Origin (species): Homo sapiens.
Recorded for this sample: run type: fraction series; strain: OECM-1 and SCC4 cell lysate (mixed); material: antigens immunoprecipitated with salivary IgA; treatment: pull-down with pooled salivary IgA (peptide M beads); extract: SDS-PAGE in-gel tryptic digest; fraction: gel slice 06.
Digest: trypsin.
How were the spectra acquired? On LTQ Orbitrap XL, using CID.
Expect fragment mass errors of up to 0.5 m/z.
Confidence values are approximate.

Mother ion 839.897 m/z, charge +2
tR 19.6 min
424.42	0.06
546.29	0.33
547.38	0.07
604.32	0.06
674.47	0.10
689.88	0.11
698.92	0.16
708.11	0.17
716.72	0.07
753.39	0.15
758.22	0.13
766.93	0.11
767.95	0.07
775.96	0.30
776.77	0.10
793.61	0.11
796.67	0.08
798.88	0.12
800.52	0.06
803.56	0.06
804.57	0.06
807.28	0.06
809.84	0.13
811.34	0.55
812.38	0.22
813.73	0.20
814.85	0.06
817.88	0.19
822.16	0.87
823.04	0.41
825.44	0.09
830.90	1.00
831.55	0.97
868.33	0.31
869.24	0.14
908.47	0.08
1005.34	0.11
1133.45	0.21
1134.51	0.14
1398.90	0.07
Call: TYTC(pam)NVDHKPSNTK
Estimated probability: 0.70
Lower-ranked matches: something else, 0.30
Interpreted peaks:
m/z 830.90: precursor-H2O^2
m/z 811.34: y7
m/z 546.29: y5
m/z 868.33: b7
m/z 812.38: y7 13C
m/z 1133.45: b9
m/z 708.11: y12^2
m/z 698.92: y12-H2O^2
m/z 753.39: b6
m/z 1134.51: b9 13C
m/z 869.24: b7 13C
m/z 1005.34: b8
m/z 766.93: b13^2
m/z 674.47: y6
m/z 908.47: y8-H2O
m/z 547.38: y5 13C